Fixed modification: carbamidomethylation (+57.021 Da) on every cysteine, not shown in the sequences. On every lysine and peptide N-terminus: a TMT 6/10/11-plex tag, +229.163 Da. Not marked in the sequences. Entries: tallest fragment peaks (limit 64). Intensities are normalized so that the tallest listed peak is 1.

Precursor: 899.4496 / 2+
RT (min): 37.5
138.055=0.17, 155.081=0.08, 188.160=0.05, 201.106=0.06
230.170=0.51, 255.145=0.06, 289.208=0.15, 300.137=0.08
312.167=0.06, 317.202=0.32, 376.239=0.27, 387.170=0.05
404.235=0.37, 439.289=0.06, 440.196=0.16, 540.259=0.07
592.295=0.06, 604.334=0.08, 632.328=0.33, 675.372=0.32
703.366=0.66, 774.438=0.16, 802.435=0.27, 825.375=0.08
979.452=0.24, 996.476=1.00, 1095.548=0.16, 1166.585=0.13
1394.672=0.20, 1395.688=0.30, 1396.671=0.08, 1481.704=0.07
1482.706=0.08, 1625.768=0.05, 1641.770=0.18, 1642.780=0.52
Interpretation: SSPMAVPGPMGPMGPR, 0.90
Formula: C74[13C]4H129N20[15N]O21S3
Calculated mass: 1796.8939 Da
Neutral mass: 1796.885 Da
Order taken from the database: P3-M4, P7-R16
Annotated peaks: 996.476 = y10; 1095.548 = y11; 1166.585 = y12; 1394.672 = y14; 1481.704 = y15; 317.202 = b1; 404.235 = b2; 632.328 = b4; 703.366 = b5; 802.435 = b6; 255.145 = y2-NH3; 312.167 = y3-NH3; 540.259 = y5-NH3; 825.375 = y8-NH3; 979.452 = y10-NH3; 289.208 = a1; 376.239 = a2; 604.334 = a4; 675.372 = a5; 774.438 = a6; 155.081 = int PG; 300.137 = int PMA; 387.170 = int SPMA; 440.196 = int PGPMG; 230.170 = tag ion; 1482.706 = y15 isotope

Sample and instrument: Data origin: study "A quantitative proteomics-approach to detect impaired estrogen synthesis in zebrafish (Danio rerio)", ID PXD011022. The biological source of the sample is Danio rerio. Zebrafish were exposed for 21 days to the aromatase inhibitor fadrozole at 0, 0.1, 1 and 10 µg/L in a fish short-term reproduction assay to link aromatase inhibition with reproductive effects. Liver and gonad proteomes of each sex were quantified by TMT-6plex, with the dose groups and replicates pooled into one multiplexed run per tissue. Recorded for this sample: material: testis; time: 21 days exposure. The proteins had been digested by trypsin. These spectra were measured on Q Exactive.